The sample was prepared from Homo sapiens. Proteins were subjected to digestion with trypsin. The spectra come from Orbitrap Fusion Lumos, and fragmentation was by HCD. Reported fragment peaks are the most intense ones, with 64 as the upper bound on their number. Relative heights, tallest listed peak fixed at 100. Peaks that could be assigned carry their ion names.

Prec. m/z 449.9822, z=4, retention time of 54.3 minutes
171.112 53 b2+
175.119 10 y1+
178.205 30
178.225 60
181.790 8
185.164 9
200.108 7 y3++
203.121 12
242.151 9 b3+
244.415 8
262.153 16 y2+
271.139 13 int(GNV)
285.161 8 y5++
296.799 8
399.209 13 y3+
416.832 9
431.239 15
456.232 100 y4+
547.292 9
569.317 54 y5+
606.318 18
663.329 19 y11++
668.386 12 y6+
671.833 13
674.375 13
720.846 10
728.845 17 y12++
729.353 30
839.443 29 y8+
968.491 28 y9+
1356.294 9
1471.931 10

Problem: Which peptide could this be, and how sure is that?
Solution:
* GIAVMDK[+114.0429]EGNVLGHSR	high

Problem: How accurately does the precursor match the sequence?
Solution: By calculation the m/z is 449.9823, which means an error of -0.1 ppm.

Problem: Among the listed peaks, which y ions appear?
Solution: y1, y2, y3, y4, y5, y6, y8, y9, y11 and y12.

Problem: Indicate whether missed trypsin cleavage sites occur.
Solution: Count: 0.